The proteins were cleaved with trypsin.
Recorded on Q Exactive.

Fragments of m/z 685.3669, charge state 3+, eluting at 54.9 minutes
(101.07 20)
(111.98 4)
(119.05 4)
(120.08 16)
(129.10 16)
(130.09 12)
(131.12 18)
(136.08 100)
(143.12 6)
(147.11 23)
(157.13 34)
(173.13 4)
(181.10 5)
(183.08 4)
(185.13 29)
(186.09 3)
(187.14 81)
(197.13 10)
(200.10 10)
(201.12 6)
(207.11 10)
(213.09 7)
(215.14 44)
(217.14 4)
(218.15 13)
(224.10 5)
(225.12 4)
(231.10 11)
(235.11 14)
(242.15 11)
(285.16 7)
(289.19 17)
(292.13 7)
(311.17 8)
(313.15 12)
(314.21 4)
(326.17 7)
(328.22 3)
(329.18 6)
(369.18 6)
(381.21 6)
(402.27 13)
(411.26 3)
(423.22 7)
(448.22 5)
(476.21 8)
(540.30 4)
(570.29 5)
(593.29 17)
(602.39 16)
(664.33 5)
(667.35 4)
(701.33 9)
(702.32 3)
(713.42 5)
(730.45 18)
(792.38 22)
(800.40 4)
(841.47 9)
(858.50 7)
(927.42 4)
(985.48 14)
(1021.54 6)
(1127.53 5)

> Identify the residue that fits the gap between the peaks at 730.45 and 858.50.
A difference of 128.05 is observed; it matches glutamine (Q), residue mass 128.06.

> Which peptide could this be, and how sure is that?
TLLTEYPSGAYQQSLLAAK
How sure: near certain, 99%

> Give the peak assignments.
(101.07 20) imm Q
(111.98 4) unassigned
(119.05 4) unassigned
(120.08 16) unassigned
(129.10 16) y1-H2O
(130.09 12) y1-NH3
(131.12 18) unassigned
(136.08 100) imm Y
(143.12 6) unassigned
(147.11 23) y1
(157.13 34) unassigned
(173.13 4) unassigned
(181.10 5) unassigned
(183.08 4) unassigned
(185.13 29) unassigned
(186.09 3) unassigned
(187.14 81) a2
(197.13 10) b2-H2O
(200.10 10) unassigned
(201.12 6) y2-NH3
(207.11 10) internal AY-CO
(213.09 7) internal TE-H2O
(215.14 44) b2
(217.14 4) unassigned
(218.15 13) y2
(224.10 5) unassigned
(225.12 4) unassigned
(231.10 11) internal TE
(235.11 14) internal AY
(242.15 11) unassigned
(285.16 7) unassigned
(289.19 17) y3
(292.13 7) internal YQ
(311.17 8) internal QSL-H2O
(313.15 12) internal PSGA
(314.21 4) internal SLL
(326.17 7) unassigned
(328.22 3) b3
(329.18 6) internal QSL
(369.18 6) unassigned
(381.21 6) unassigned
(402.27 13) y4
(411.26 3) b4-H2O
(423.22 7) unassigned
(448.22 5) unassigned
(476.21 8) internal PSGAY
(540.30 4) b5-H2O
(570.29 5) unassigned
(593.29 17) unassigned
(602.39 16) y6
(664.33 5) unassigned
(667.35 4) y13++
(701.33 9) unassigned
(702.32 3) unassigned
(713.42 5) y7-NH3
(730.45 18) y7
(792.38 22) unassigned
(800.40 4) unassigned
(841.47 9) y8-NH3
(858.50 7) y8
(927.42 4) unassigned
(985.48 14) unassigned
(1021.54 6) unassigned
(1127.53 5) unassigned
Likely interfering peptide: ALAQNAVMFFEK/2 at m/z 684.85, with 185.13 is b2, 423.22 is y3, 570.29 is y4, 701.33 is y5, 985.48 is y8